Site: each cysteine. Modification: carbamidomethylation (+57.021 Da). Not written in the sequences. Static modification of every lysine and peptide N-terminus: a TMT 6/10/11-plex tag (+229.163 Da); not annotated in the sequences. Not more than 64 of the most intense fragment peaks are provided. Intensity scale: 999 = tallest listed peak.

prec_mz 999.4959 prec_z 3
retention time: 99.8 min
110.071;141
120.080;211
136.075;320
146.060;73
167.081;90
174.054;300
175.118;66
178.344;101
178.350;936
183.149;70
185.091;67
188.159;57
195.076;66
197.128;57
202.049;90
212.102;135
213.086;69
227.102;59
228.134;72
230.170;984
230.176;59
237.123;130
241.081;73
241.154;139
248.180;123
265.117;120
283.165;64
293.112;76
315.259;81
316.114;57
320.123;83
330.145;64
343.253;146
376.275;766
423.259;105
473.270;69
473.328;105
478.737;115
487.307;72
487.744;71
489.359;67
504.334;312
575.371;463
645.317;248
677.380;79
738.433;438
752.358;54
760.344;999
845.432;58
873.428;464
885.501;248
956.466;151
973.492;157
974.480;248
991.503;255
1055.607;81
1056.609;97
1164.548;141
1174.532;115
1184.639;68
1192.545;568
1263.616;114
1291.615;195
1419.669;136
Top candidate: GWGDDITW(+31.99)VQTYEEGLFYAQK
Est. probability: 90%
Modified residues: dioxidation on W8; Elemental formula: C133[13C]8H200N28[15N]2O42; Share of listed intensity explained: 66%; Backbone bonds with an ion: 15 of 20; Source protein: Anterior gradient protein 3 (AGR3, Q8TD06); Protein positions: 37-57; Precursor neutral mass: 2995.466 Da; Residues whose order the peaks leave open: G1-W2, G3-D4, T11-E13, G15-L16
Peak assignments: 120.080 (imm F), 136.075 (imm Y), 228.134 (internal VQ), 230.170 (intact tag), 237.123 (internal TY-CO), 265.117 (internal TY), 293.112 (internal YE), 316.114 (internal EEG), 320.123 (internal TW(+31.99)), 376.275 (y1), 473.270 (b2), 487.307 (y2-NH3), 504.334 (y2), 575.371 (y3), 645.317 (b4), 738.433 (y4), 760.344 (b5), 845.432 (a6), 873.428 (b6), 885.501 (y5), 956.466 (b7-H2O), 974.480 (b7), 1055.607 (y7), 1056.609 (y7 M+1), 1164.548 (a8), 1174.532 (b8-H2O), 1184.639 (y8), 1192.545 (b8), 1263.616 (a9), 1291.615 (b9), 1419.669 (b10)

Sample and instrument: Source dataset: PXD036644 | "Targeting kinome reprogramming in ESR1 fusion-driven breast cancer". Species in the dataset: Homo sapiens and Mus musculus. Sample conditions: material: patient-derived xenograft tumor; clinical group: ER-positive breast cancer; fraction: 04. The protease used was trypsin. Tandem mass spectra were obtained on LTQ Orbitrap by means of HCD fragmentation.